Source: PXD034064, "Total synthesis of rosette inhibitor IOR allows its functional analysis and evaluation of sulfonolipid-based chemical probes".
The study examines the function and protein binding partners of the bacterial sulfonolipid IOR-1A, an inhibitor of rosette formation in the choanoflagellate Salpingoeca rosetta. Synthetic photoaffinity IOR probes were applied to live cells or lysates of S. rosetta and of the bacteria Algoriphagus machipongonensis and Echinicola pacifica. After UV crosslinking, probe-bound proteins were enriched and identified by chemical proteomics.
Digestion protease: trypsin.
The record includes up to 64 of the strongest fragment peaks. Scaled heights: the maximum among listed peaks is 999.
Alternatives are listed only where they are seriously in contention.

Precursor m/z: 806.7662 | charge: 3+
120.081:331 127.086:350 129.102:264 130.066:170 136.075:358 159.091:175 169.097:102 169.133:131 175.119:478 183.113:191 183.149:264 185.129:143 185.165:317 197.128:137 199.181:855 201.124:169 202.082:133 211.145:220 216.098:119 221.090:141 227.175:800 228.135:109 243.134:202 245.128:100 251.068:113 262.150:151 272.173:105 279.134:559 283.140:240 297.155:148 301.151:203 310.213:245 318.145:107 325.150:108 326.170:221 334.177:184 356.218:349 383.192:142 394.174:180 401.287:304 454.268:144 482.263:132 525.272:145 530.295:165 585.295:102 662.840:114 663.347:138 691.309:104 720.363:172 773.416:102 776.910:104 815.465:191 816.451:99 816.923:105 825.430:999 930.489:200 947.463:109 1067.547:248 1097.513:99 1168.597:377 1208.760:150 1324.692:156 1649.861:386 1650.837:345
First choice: LLEVNSIPLDGVTHDEAVDILR
Assignment confidence: 99%
Protein: PSD-95 alpha (PTSG_03306, F2U4T2); Species: Salpingoeca rosetta
Ion assignments:
120.081 331 ?
127.086 350 ?
129.102 264 ?
130.066 170 ?
136.075 358 ?
159.091 175 ?
169.097 102 ?
169.133 131 ?
175.119 478 y1
183.113 191 int(SI-H2O)
183.149 264 int(IP-CO)
185.129 143 ?
185.165 317 ?
197.128 137 ?
199.181 855 a2
201.124 169 int(SI)
202.082 133 int(NS)
211.145 220 int(IP)
216.098 119 ?
221.090 141 ?
227.175 800 b2
228.135 109 ?
243.134 202 int(LE)
245.128 100 ?
251.068 113 ?
262.150 151 ?
272.173 105 ?
279.134 559 ?
283.140 240 int(VNS-H2O)
297.155 148 ?
301.151 203 int(VNS)
310.213 245 ?
318.145 107 ?
325.150 108 ?
326.170 221 int(PLD)
334.177 184 ?
356.218 349 b3
383.192 142 int(PLDG)
394.174 180 ?
401.287 304 y3
454.268 144 ?
482.263 132 int(PLDGV)
525.272 145 y9-H2O 2+
530.295 165 ?
585.295 102 ?
662.840 114 y12 2+
663.347 138 y12 2+ isotope
691.309 104 ?
720.363 172 y13 2+
773.416 102 ?
776.910 104 y14 2+
815.465 191 y7
816.451 99 ?
816.923 105 y15-NH3 2+
825.430 999 y15 2+
930.489 200 y8
947.463 109 ?
1067.547 248 y9
1097.513 99 ?
1168.597 377 y10
1208.760 150 ?
1324.692 156 y12
1649.861 386 y15
1650.837 345 ?